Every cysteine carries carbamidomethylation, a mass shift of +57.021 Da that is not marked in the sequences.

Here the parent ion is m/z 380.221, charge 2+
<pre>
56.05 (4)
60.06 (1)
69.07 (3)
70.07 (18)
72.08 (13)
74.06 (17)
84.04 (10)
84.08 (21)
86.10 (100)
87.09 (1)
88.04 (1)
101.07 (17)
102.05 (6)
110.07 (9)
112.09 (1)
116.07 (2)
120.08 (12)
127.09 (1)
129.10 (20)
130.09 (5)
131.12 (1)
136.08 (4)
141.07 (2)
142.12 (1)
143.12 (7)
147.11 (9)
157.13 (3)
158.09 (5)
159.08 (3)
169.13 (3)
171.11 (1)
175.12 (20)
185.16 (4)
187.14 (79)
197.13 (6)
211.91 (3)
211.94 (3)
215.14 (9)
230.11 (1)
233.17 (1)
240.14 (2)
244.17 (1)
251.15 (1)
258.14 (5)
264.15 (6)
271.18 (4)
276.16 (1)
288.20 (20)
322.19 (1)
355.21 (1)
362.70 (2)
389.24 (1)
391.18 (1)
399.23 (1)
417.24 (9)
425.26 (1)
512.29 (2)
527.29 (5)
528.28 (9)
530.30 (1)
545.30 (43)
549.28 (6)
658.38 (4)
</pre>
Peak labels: 175.12 -> y1 +R, 545.30 -> y5, 658.38 -> y6 +L, 215.14 -> b2 +TL, 158.09 -> y1-NH3, 527.29 -> y5-H2O, 528.28 -> y5-NH3, 264.15 -> y5-H2O²⁺, 197.13 -> b2-H2O, 74.06 -> a1, 187.14 -> a2, 70.07 -> imm. P, 72.08 -> imm. V, 86.10 -> imm. L/I, 112.09 -> imm. R-NH3
Likeliest peptide: TLPSVSR
Match confidence: likely
Close rivals: TLPSSVR (unlikely)
The fragments do not clearly separate these candidates.
Measured neutral mass: 758.427 Da

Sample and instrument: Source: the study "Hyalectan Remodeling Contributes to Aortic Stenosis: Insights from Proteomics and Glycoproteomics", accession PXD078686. organism=Homo sapiens. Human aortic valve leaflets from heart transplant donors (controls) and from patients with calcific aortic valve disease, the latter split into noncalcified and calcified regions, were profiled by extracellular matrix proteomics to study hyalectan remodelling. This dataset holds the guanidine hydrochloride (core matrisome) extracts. Recorded for this sample: material: aortic valve leaflet; extract: 4 M guanidine hydrochloride extract (core matrisome), deglycosylated. Digestion: trypsin. Instrument: Q Exactive HF; fragmentation: HCD.